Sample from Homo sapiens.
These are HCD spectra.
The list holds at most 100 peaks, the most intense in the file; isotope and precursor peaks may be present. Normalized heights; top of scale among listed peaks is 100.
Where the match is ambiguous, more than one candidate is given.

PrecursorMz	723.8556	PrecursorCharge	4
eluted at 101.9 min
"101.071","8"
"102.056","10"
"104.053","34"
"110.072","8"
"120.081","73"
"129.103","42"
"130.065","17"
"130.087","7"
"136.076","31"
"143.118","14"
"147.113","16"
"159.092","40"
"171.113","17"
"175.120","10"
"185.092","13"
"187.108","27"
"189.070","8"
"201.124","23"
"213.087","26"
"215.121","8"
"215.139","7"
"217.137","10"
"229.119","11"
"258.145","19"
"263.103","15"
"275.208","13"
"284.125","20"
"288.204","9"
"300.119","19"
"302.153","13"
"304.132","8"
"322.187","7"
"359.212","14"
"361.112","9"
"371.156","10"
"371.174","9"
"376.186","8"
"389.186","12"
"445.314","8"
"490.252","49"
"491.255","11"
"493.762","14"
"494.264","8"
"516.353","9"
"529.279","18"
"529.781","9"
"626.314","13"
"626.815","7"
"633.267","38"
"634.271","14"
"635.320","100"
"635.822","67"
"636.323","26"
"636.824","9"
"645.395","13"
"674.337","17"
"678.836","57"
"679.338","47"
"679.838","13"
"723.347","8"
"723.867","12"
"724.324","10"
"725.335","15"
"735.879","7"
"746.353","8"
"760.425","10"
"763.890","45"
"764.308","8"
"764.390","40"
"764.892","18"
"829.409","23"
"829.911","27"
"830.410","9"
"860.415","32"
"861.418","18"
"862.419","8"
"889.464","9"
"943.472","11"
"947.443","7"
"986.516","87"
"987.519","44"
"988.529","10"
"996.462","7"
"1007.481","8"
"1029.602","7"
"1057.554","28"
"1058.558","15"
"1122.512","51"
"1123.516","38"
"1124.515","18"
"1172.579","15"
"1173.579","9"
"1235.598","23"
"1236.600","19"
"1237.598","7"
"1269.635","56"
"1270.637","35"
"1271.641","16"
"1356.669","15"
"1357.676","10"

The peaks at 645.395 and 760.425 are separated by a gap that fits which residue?
The gap amounts to 115.030; the matching residue is aspartate (D) at residue mass 115.027.

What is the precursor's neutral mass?
Evaluating 4 × (m/z − 1.00728) gives 2891.393 Da.

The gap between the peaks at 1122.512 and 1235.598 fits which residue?
gap=113.086; residue=leucine or isoleucine (L/I); residue mass=113.084

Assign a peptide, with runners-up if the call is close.
KMVMPSWFDLMGLSPDAPEDEAGIKK - confident, 99%

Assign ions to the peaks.
y1 +K = 147.113; y2 +K = 275.208; y4 +GI = 445.314; y5 +A = 516.353; y6 +E = 645.395; y7 +D = 760.425; y8 +E = 889.464; y9 +P = 986.516; y9^2+ = 493.762; y10 +A = 1057.554; y10^2+ = 529.279; y11 +D = 1172.579; y12 +P = 1269.635; y12^2+ = 635.320; y13 +S = 1356.669; y13^2+ = 678.836; y15^2+ +GL = 763.890; y16^2+ +M = 829.409; y18^2+ +DL = 943.472; b3 +KMV = 359.212; b4 +M = 490.252; b6 +PS = 674.337; b7 +W = 860.415; b8 +F = 1007.481; b9 +D = 1122.512; b10 +L = 1235.598; y1-H2O = 129.103; y1-NH3 = 130.087; y12-H2O^2+ = 626.314; GL-CO internal = 143.118; GL internal = 171.113; PS internal = 185.092; MG internal = 189.070; LS internal = 201.124; PD internal = 213.087; DL internal = 229.119; GLS internal = 258.145; FD internal = 263.103; PDA internal = 284.125; SPD internal = 300.119; LMG internal = 302.153; SPDA internal = 371.156; PSW internal = 371.174; FDL internal = 376.186; MGLS internal = 389.186; PSWFD internal = 633.267; PSWFDL internal = 746.353; E immonium = 102.056; M immonium = 104.053; F immonium = 120.081; W immonium = 159.092; b4 iso1 = 491.255; y9^2+ iso1 = 494.264; y10^2+ iso1 = 529.781; y12-H2O^2+ iso1 = 626.815; PSWFD internal iso1 = 634.271; y12^2+ iso1 = 635.822; y12^2+ iso2 = 636.323; y12^2+ iso3 = 636.824; y13^2+ iso1 = 679.338; y13^2+ iso2 = 679.838; y15^2+ iso1 = 764.390; y15^2+ iso2 = 764.892; y16^2+ iso1 = 829.911; y16^2+ iso2 = 830.410; b7 iso1 = 861.418; b7 iso2 = 862.419; y9 iso1 = 987.519; y9 iso2 = 988.529; y10 iso1 = 1058.558; b9 iso1 = 1123.516; b9 iso2 = 1124.515; y11 iso1 = 1173.579; b10 iso1 = 1236.600; b10 iso2 = 1237.598; y12 iso1 = 1270.637; y12 iso2 = 1271.641; y13 iso1 = 1357.676

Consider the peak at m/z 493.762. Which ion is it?
The signal at m/z 493.762 is annotated y9^2+: the last 9 residues (PEDEAGIKK), charge 2+.

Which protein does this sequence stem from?
Acyl-protein thioesterase 2 (LYPLA2, O95372), residues 69 to 94.

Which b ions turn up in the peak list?
b3, b4, b6, b7, b8, b9 and b10.